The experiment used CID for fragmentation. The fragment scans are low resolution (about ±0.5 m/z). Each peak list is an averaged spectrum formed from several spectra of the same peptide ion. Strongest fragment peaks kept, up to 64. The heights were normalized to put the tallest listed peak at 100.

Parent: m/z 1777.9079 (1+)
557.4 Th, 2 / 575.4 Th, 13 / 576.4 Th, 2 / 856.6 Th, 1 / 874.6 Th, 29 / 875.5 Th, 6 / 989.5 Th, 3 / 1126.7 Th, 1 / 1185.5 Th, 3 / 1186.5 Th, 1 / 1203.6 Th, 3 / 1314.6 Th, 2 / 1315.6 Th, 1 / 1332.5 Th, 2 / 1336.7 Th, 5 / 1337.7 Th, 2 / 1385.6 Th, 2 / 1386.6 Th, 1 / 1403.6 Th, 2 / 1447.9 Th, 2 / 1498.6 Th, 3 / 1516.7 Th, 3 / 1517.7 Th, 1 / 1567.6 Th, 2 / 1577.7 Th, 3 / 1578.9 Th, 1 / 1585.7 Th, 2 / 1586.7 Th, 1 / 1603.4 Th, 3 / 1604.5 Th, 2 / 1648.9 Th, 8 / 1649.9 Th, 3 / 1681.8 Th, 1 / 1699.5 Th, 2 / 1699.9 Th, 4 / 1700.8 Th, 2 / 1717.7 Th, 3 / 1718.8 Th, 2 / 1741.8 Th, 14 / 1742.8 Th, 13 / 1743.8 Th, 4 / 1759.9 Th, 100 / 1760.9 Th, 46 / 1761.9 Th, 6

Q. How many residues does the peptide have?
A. Number of residues: 16.

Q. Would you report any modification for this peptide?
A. No modifications to list.

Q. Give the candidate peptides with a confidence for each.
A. {"EALQPIHDLADEAISR": 0.99}

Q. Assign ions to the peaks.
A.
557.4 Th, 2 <?> / 575.4 Th, 13 <y5> / 576.4 Th, 2 <y5 13C> / 856.6 Th, 1 <?> / 874.6 Th, 29 <y8> / 875.5 Th, 6 <y8 13C> / 989.5 Th, 3 <?> / 1126.7 Th, 1 <?> / 1185.5 Th, 3 <b11-H2O> / 1186.5 Th, 1 <b11-H2O 13C> / 1203.6 Th, 3 <b11> / 1314.6 Th, 2 <b12-H2O> / 1315.6 Th, 1 <?> / 1332.5 Th, 2 <?> / 1336.7 Th, 5 <y12> / 1337.7 Th, 2 <y12 13C> / 1385.6 Th, 2 <b13-H2O> / 1386.6 Th, 1 <b13-H2O 13C> / 1403.6 Th, 2 <?> / 1447.9 Th, 2 <?> / 1498.6 Th, 3 <?> / 1516.7 Th, 3 <?> / 1517.7 Th, 1 <?> / 1567.6 Th, 2 <?> / 1577.7 Th, 3 <?> / 1578.9 Th, 1 <?> / 1585.7 Th, 2 <b15-H2O> / 1586.7 Th, 1 <b15-H2O 13C> / 1603.4 Th, 3 <?> / 1604.5 Th, 2 <?> / 1648.9 Th, 8 <y15> / 1649.9 Th, 3 <y15 13C> / 1681.8 Th, 1 <?> / 1699.5 Th, 2 <?> / 1699.9 Th, 4 <?> / 1700.8 Th, 2 <?> / 1717.7 Th, 3 <?> / 1718.8 Th, 2 <?> / 1741.8 Th, 14 <?> / 1742.8 Th, 13 <?> / 1743.8 Th, 4 <?> / 1759.9 Th, 100 <precursor-H2O> / 1760.9 Th, 46 <?> / 1761.9 Th, 6 <?>